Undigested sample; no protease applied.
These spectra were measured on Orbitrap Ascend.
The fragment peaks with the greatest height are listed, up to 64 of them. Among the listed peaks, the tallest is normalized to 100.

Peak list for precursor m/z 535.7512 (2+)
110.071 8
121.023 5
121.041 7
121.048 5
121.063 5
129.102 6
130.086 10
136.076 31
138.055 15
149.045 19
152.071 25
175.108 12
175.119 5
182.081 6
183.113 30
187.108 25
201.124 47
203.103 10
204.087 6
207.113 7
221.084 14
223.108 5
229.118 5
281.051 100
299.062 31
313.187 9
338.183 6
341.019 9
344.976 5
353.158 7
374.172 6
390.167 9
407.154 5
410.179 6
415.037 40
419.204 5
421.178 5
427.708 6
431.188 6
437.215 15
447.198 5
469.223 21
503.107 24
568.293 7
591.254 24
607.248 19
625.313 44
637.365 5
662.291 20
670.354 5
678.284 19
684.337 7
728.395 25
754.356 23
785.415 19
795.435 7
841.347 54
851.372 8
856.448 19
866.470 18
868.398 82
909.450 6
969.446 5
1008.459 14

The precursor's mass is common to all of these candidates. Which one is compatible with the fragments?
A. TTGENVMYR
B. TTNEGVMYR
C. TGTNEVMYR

B; TTNEGVMYR.

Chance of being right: 0.99
Ion assignments:
m/z 136.08: immonium Y
m/z 175.11: a2
m/z 175.12: y1
m/z 203.10: b2
m/z 338.18: y2
m/z 469.22: y3
m/z 568.29: y4
m/z 625.31: y5
m/z 754.36: y6
m/z 851.37: y7-NH3
m/z 868.40: y7
m/z 969.45: y8